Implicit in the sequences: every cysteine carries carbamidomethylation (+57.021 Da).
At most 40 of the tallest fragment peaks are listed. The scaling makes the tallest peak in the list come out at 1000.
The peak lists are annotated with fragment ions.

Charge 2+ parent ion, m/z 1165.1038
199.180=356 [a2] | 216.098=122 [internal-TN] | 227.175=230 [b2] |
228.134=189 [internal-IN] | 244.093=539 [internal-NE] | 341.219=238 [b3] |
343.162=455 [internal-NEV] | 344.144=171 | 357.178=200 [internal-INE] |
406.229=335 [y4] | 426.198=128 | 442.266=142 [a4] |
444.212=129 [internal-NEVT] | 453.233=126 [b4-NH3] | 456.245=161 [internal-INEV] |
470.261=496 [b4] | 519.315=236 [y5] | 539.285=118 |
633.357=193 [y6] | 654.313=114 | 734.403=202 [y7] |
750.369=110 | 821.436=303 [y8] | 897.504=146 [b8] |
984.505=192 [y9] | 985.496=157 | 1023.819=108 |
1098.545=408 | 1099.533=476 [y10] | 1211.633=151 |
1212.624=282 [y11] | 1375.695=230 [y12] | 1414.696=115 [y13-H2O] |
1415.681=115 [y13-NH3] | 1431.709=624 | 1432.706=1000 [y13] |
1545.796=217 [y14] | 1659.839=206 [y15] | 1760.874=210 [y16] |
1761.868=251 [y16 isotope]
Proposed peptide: LINEVTNIGYIN(deam)YSTNLSTAK
How sure: highly likely
Mods: deamidation on N12
Matched intensity: 79%
Cleavages seen: 16 of 20
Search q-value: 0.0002
From protein: DUF5977 domain-containing protein (Fjoh_2055, A5FI79)
Location: 261-281
Species: Flavobacterium johnsoniae
Measured neutral mass: 2328.193 Da
Residues whose order the peaks leave open: S18-K21

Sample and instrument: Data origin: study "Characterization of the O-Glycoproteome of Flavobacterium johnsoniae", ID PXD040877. The specimen is from Flavobacterium johnsoniae UW101. Sample details: strain: UW101; extract: SDS-PAGE gel bands, trypsin digest. Proteolysis: trypsin. Data were collected on Orbitrap Fusion Lumos.